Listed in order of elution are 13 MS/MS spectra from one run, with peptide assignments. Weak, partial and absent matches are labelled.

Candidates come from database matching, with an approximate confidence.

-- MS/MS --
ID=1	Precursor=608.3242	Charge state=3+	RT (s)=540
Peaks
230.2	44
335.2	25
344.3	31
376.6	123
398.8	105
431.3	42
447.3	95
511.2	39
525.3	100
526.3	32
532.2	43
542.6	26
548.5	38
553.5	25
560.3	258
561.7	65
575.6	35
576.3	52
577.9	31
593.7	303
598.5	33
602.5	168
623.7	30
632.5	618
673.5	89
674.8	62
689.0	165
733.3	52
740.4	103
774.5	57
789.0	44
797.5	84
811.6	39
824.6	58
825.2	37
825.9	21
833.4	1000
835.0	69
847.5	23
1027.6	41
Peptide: [TMT6plex]-NSEPAGLETPEAK[TMT6plex], carrying a sodium ion in place of a proton (+21.982 Da) at an undetermined site
Estimated confidence: 90%
Alternative assignments: none
Source protein: Bifunctional glutamate/proline--tRNA ligase (EPRS1, P07814); Position in protein: 890-902
Annotated peaks:
| m/z | ion |
|---|---|
| 344.3 | b1 |
| 431.3 | b2 |
| 447.3 | y2 |
| 525.3 | b8²⁺ |
| 532.2 | a3 |
| 548.5 | y8²⁺ |
| 560.3 | b3 |
| 602.5 | precursor-H2O³⁺ |
| 632.5 | y10²⁺ |
| 673.5 | y4 |
| 689.0 | b11²⁺ |
| 740.4 | y12²⁺ |
| 774.5 | y5 |

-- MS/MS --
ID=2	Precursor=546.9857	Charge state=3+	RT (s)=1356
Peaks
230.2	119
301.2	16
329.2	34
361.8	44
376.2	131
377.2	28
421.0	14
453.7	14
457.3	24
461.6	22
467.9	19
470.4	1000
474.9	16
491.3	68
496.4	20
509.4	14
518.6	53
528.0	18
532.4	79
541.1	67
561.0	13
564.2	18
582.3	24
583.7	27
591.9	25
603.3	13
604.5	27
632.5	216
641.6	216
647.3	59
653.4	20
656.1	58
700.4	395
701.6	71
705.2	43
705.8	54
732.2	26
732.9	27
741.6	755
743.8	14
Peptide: no confident match

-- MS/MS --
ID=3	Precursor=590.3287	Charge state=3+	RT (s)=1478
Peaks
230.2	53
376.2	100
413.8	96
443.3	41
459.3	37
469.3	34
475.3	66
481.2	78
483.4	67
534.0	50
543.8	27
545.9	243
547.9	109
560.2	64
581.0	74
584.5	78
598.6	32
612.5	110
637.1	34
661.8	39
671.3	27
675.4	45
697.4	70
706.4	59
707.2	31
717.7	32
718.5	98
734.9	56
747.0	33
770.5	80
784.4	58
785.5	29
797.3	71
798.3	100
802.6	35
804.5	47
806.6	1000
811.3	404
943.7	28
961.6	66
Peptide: [TMT6plex]-ASAELIEEEVAK[TMT6plex], carrying a sodium ion in place of a proton (+21.982 Da) at an undetermined site
Estimated confidence: 40%
Alternative assignments: none
Annotated peaks:
| m/z | ion |
|---|---|
| 376.2 | y1 |
| 413.8 | y5²⁺ |
| 459.3 | b3 |
| 547.9 | b8²⁺ |
| 612.5 | b9²⁺ |
| 661.8 | b10²⁺ |
| 675.4 | y4 |
| 697.4 | b11²⁺ |
| 734.9 | y11²⁺ |
| 943.7 | b7 |

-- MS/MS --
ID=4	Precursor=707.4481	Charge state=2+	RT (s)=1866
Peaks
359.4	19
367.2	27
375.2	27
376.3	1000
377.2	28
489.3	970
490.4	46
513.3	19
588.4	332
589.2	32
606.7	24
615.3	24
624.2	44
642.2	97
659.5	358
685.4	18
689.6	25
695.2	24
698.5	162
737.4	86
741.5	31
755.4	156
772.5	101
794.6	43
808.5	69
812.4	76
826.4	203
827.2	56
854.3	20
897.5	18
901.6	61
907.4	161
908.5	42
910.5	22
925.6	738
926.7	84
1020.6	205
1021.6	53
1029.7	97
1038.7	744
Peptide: AITVQEIAVLK[TMT6plex]
Estimated confidence: 99%
Alternative assignments: none
Modifications: a TMT 6/10/11-plex tag on K11; Molecular formula: C62[13C]4H117N14[15N]O18; Precursor mass error: +0.8 ppm; Bonds covered: 8 of 10; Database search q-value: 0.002; Source protein: Pseudouridylate synthase 7 homolog (PUS7, Q96PZ0); Position in protein: 297-307
Annotated peaks:
| m/z | ion |
|---|---|
| 367.2 | b4-H2O |
| 376.3 | y1 |
| 377.2 | y1 isotope |
| 489.3 | y2 |
| 490.4 | y2 isotope |
| 513.3 | b5 |
| 588.4 | y3 |
| 615.3 | y9²⁺ |
| 624.2 | b6-H2O |
| 642.2 | b6 |
| 659.5 | y4 |
| 698.5 | precursor-H2O²⁺ |
| 737.4 | b7-H2O |
| 755.4 | b7 |
| 772.5 | y5 |
| 808.5 | b8-H2O |
| 826.4 | b8 |
| 827.2 | b8 isotope |
| 901.6 | y6 |
| 907.4 | b9-H2O |
| 925.6 | b9 |
| 926.7 | b9 isotope |
| 1020.6 | b10-H2O |
| 1029.7 | y7 |
| 1038.7 | b10 |

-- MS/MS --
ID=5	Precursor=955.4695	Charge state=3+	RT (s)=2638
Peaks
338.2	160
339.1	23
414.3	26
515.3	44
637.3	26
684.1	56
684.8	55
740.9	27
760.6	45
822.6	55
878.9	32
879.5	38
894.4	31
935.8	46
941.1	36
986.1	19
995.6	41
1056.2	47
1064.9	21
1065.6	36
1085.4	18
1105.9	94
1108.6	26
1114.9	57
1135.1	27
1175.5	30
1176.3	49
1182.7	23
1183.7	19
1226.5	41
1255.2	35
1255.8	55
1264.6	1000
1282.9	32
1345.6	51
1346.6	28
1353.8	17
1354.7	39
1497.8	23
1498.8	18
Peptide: [TMT6plex]-ALTPQC[Carbamidomethyl]GSGEDLYILTGTVPSDYR with a sodium ion in place of a proton (+21.982 Da); the site is not settled
Estimated confidence: 40%
Alternative assignments: none
Annotated peaks:
| m/z | ion |
|---|---|
| 338.2 | y2 |
| 414.3 | b2 |
| 515.3 | b3 |
| 637.3 | y5 |
| 822.6 | b13²⁺ |
| 878.9 | b14²⁺ |
| 894.4 | y8 |
| 995.6 | y9 |
| 1056.2 | b18-H2O²⁺ |
| 1064.9 | b18²⁺ |
| 1105.9 | b19-H2O²⁺ |
| 1108.6 | y10 |
| 1175.5 | y21²⁺ |
| 1255.2 | b22-H2O²⁺ |
| 1282.9 | y23²⁺ |
| 1345.6 | b23²⁺ |
| 1497.8 | y13 |
| 1498.8 | y13 isotope |

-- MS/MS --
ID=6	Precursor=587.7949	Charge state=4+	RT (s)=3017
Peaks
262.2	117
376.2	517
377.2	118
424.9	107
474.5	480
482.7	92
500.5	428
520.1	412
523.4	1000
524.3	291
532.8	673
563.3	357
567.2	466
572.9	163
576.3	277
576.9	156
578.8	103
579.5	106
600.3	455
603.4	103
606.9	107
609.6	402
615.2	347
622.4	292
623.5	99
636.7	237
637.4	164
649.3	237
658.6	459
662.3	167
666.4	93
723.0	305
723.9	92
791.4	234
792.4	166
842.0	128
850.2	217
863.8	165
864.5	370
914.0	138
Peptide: [TMT6plex]-FEGVELNTDEPPMVFK[TMT6plex] and a calcium ion in place of two protons (+37.947 Da), position not fixed by the fragments
Estimated confidence: 90%
Alternative assignments: none
Source protein: Ubiquitin carboxyl-terminal hydrolase 14 (USP14, P54578); Position in protein: 15-30
Annotated peaks:
| m/z | ion |
|---|---|
| 262.2 | y2²⁺ |
| 376.2 | y1 |
| 474.5 | y6²⁺ |
| 523.4 | y2 |
| 524.3 | y2 isotope |
| 563.3 | b3 |
| 615.2 | y8²⁺ |
| 622.4 | y3 |
| 623.5 | y3 isotope |
| 636.7 | b9²⁺ |
| 662.3 | b4 |
| 723.0 | y10²⁺ |
| 791.4 | b5 |
| 863.8 | b13²⁺ |

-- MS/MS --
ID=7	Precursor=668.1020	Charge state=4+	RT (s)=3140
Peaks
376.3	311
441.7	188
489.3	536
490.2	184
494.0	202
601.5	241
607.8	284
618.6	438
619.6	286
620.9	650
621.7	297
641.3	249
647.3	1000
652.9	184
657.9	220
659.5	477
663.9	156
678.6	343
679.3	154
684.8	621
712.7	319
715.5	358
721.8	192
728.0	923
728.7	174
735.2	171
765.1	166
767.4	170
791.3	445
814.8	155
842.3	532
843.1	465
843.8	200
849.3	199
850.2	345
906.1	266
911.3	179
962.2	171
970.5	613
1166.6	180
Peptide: [TMT6plex]-LFETEHSQLDVMEQLELK[TMT6plex] plus a sodium ion in place of a proton (+21.982 Da), site not determined
Estimated confidence: 90%
Alternative assignments: none
Source protein: Negative elongation factor C/D (NELFCD, Q8IXH7); Position in protein: 476-493
Annotated peaks:
| m/z | ion |
|---|---|
| 376.3 | y1 |
| 489.3 | y2 |
| 490.2 | y2 isotope |
| 494.0 | b6²⁺ |
| 607.8 | y13³⁺ |
| 618.6 | y3 |
| 620.9 | y8²⁺ |
| 657.9 | b9²⁺ |
| 663.9 | precursor-H2O⁴⁺ |
| 678.6 | y9²⁺ |
| 684.8 | y15³⁺ |
| 715.5 | b10²⁺ |
| 735.2 | y10²⁺ |
| 765.1 | b11²⁺ |
| 842.3 | y12²⁺ |
| 906.1 | b13²⁺ |
| 911.3 | y13²⁺ |

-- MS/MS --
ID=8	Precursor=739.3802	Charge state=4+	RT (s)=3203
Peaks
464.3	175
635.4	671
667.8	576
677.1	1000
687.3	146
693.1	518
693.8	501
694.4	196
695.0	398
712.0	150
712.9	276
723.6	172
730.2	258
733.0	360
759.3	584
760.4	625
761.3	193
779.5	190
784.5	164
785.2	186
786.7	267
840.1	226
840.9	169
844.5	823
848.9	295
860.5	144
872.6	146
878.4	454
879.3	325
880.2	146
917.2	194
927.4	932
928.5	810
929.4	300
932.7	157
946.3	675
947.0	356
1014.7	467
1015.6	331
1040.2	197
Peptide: [TMT6plex]-WEFSVPFHQALN[Deamidated]GFHPAPLC[Carbamidomethyl]TIR
Estimated confidence: 90%
Alternative assignments: [TMT6plex]-WEFSVPFHQ[Deamidated]ALNGFHPAPLC[Carbamidomethyl]TIR - 5%
Modifications: a TMT 6/10/11-plex tag on the N-terminus, deamidation on N12 and carbamidomethylation on C20; Molecular formula: C136[13C]4H201N34[15N]O34S; Precursor mass error: +0.6 ppm; Bonds covered: 10 of 22; Source protein: Damage-control phosphatase ARMT1 (ARMT1, Q9H993); Position in protein: 379-401
Annotated peaks for the leading candidate:
| m/z | ion |
|---|---|
| 464.3 | y8²⁺ |
| 693.1 | y18³⁺ |
| 733.0 | b17³⁺ |
| 759.3 | y6 |
| 779.5 | b4 |
| 784.5 | y14²⁺ |
| 786.7 | b11²⁺ |
| 848.9 | y15²⁺ |
| 860.5 | b5-H2O |
| 872.6 | b13²⁺ |
| 878.4 | b5 |
| 879.3 | b5 isotope |
| 917.2 | y16²⁺ |
| 927.4 | y8 |
| 946.3 | b14²⁺ |
| 1014.7 | b15²⁺ |

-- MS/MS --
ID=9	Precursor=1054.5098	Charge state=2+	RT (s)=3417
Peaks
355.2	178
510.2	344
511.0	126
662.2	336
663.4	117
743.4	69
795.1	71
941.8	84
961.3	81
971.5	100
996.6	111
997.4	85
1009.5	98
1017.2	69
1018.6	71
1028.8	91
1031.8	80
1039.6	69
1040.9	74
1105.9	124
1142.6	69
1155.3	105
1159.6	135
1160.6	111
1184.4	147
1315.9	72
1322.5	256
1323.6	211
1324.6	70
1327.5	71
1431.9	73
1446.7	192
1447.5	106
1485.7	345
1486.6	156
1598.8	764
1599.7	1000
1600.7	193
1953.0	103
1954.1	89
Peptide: [TMT6plex]-AVFDGNYYYYLPWAH
Estimated confidence: 99%
Alternative assignments: none
Modifications: a TMT 6/10/11-plex tag on the N-terminus; Molecular formula: C102[13C]4H135N20[15N]O25; Precursor mass error: +0.4 ppm; Bonds covered: 7 of 14; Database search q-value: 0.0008; Source protein: Myoferlin (MYOF, Q9NZM1); Position in protein: 622-636; Termini: one end was not made by the enzyme
Annotated peaks:
| m/z | ion |
|---|---|
| 510.2 | y4 |
| 511.0 | y4 isotope |
| 662.2 | b4 |
| 663.4 | b4 isotope |
| 996.6 | b7 |
| 997.4 | b7 isotope |
| 1142.6 | b8-NH3 |
| 1159.6 | b8 |
| 1160.6 | b8 isotope |
| 1322.5 | b9 |
| 1323.6 | b9 isotope |
| 1446.7 | y11 |
| 1447.5 | y11 isotope |
| 1485.7 | b10 |
| 1486.6 | b10 isotope |
| 1598.8 | b11 |
| 1953.0 | b14 |
| 1954.1 | b14 isotope |

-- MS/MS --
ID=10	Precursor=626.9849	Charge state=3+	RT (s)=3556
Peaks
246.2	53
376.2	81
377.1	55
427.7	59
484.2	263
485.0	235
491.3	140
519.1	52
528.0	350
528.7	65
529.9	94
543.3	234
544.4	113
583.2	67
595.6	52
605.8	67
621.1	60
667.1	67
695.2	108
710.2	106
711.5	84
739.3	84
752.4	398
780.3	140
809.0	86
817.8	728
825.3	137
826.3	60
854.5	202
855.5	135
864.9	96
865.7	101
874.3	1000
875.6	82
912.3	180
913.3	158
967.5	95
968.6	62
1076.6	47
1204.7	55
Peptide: [TMT6plex]-ISIPVDISDSDMMLN
Estimated confidence: 99%
Alternative assignments: none
Modifications: a TMT 6/10/11-plex tag on the N-terminus; Molecular formula: C77[13C]4H136N17[15N]O28S2; Precursor mass error: +0.6 ppm; Bonds covered: 8 of 14; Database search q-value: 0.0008; Source protein: T-complex protein 1 subunit gamma (CCT3, P49368); Position in protein: 140-154; Termini: one end was not made by the enzyme
Annotated peaks:
| m/z | ion |
|---|---|
| 246.2 | y2 |
| 427.7 | b6²⁺ |
| 484.2 | b7²⁺ |
| 528.0 | b8²⁺ |
| 543.3 | b3 |
| 544.4 | b3 isotope |
| 621.1 | precursor-H2O³⁺ |
| 710.2 | y6 |
| 752.4 | b12²⁺ |
| 817.8 | b13²⁺ |
| 825.3 | y7 |
| 826.3 | y7 isotope |
| 854.5 | b6 |
| 855.5 | b6 isotope |
| 864.9 | b14-H2O²⁺ |
| 874.3 | b14²⁺ |
| 912.3 | y8 |
| 967.5 | b7 |
| 968.6 | b7 isotope |

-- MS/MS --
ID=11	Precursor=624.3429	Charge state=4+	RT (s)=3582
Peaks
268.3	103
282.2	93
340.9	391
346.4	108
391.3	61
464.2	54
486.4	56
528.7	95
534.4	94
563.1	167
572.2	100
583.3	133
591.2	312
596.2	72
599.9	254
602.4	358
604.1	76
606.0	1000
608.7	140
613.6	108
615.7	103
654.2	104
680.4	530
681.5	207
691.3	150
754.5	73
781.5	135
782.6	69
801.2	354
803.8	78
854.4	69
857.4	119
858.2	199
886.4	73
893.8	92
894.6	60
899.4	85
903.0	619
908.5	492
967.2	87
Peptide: [TMT6plex]-M[Oxidation]SVQPTVSLGGFEITPPVVLR and a sodium ion in place of a proton (+21.982 Da), position not fixed by the fragments
Estimated confidence: 90%
Alternative assignments: none
Source protein: Nucleophosmin (NPM1, P06748); Position in protein: 81-101
Annotated peaks:
| m/z | ion |
|---|---|
| 282.2 | b3²⁺ |
| 340.9 | y6²⁺ |
| 346.4 | b4²⁺ |
| 391.3 | y7²⁺ |
| 464.2 | b2 |
| 486.4 | y4 |
| 583.3 | y5 |
| 654.2 | y12²⁺ |
| 680.4 | y6 |
| 681.5 | y6 isotope |
| 691.3 | b4 |
| 781.5 | y7 |
| 782.6 | y7 isotope |
| 801.2 | b13²⁺ |
| 854.4 | y16²⁺ |
| 857.4 | b14²⁺ |

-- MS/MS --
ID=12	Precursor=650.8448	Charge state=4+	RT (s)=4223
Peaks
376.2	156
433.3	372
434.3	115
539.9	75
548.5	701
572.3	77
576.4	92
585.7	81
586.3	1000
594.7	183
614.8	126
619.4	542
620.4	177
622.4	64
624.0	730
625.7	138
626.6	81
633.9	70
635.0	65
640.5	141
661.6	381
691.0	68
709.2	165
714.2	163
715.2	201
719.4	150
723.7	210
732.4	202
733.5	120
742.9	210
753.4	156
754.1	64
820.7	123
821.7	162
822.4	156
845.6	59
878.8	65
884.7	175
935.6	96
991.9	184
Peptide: [TMT6plex]-NTTTSVQDEFMHLLLWGK[TMT6plex] plus a sodium ion in place of a proton (+21.982 Da), site not determined
Estimated confidence: 90%
Alternative assignments: none
Source protein: Anaphase-promoting complex subunit 4 (ANAPC4, Q9UJX5); Position in protein: 295-312
Annotated peaks:
| m/z | ion |
|---|---|
| 376.2 | y1 |
| 433.3 | y2 |
| 434.3 | y2 isotope |
| 548.5 | y7²⁺ |
| 614.8 | b9²⁺ |
| 619.4 | y3 |
| 620.4 | y3 isotope |
| 732.4 | y4 |
| 733.5 | y4 isotope |
| 753.4 | b11²⁺ or y17³⁺ |
| 754.1 | y10-H2O²⁺ |
| 820.7 | y11²⁺ |
| 845.6 | y5 |
| 878.8 | b13²⁺ |
| 884.7 | y12²⁺ |
| 991.9 | b15²⁺ |

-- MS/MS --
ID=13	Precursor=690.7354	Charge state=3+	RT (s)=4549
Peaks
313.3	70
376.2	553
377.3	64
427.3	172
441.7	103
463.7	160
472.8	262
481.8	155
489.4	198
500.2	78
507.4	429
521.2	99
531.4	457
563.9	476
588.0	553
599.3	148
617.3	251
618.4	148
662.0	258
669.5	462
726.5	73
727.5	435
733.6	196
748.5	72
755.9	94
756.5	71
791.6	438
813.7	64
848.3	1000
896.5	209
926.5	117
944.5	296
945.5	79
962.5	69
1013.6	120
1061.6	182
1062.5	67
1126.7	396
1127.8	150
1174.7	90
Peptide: [TMT6plex]-EDVLTLLLPVMGDS[Dehydrated]K[TMT6plex]
Estimated confidence: 20%
Alternative assignments: [TMT6plex]-EDVLTLLLPVMGD[Dehydrated]SK[TMT6plex] - 15%
Annotated peaks for the leading candidate:
| m/z | ion |
|---|---|
| 376.2 | y1 |
| 377.3 | y1 isotope |
| 427.3 | y2-H2O |
| 463.7 | y7-H2O²⁺ |
| 472.8 | y7²⁺ |
| 507.4 | b7²⁺ |
| 563.9 | b8²⁺ |
| 599.3 | y4-H2O |
| 617.3 | y4 |
| 662.0 | b10²⁺ |
| 727.5 | b11²⁺ |
| 748.5 | y5 |
| 755.9 | b12²⁺ |
| 813.7 | b13²⁺ |
| 848.3 | b14²⁺ |
| 926.5 | y7-H2O |
| 944.5 | y7 |
| 945.5 | y7 isotope |
| 1013.6 | b7 |
| 1126.7 | b8 |
| 1127.8 | b8 isotope |

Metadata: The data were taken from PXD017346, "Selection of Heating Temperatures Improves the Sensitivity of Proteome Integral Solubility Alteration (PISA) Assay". The material is from Homo sapiens. Conditions of this sample: material: cell line lysate. The enzyme used for digestion was trypsin. How were the spectra acquired? On Orbitrap Fusion, using CID. Fragments were measured at unit resolution, so match them within 0.5 m/z.